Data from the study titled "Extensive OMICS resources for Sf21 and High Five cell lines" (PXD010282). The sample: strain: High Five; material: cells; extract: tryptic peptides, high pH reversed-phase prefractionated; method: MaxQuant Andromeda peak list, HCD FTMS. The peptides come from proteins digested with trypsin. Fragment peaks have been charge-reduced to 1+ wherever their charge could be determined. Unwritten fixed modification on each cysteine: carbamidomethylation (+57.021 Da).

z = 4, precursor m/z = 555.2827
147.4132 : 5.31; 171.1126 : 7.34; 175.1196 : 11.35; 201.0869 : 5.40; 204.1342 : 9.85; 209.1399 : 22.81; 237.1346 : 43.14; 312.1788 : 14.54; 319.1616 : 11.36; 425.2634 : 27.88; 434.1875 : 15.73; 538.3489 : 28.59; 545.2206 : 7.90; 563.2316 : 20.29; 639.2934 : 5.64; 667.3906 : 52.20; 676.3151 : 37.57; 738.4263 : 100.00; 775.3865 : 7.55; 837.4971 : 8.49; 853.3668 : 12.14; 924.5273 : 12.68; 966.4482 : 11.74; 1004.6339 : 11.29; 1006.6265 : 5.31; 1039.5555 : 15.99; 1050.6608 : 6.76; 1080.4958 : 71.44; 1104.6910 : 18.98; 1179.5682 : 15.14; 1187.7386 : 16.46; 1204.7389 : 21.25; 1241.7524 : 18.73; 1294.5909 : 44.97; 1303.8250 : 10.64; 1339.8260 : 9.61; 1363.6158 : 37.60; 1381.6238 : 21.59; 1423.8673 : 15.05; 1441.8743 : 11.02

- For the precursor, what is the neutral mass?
  First m/z − 1.00728, then × 4: 2217.102 Da.

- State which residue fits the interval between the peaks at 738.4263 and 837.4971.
  The match is valine (V): gap 99.0708, residue mass 99.0684.

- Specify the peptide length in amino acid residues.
  Its length is 20 residues.

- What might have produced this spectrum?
  PTDATHTELNVDSVAELIHR
Conf.: 99%

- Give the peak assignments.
  738.43 = y6, 1080.50 = b10, 667.39 = y5, 1294.59 = b12, 1363.62 = b13-H2O, 538.35 = y4, 425.26 = y3, 1381.62 = b13, 1039.56 = y9, 1179.57 = b11, 312.18 = y2, 924.53 = y8, 853.37 = b8, 966.45 = b9, 175.12 = y1, 837.50 = y7, 171.11 = a2, 639.29 = b12-NH3²⁺, 201.09 = AE internal

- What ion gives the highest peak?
  The ion observed at m/z 738.4263 is y6. It represents the last 6 residues (AELIHR), charge 1+.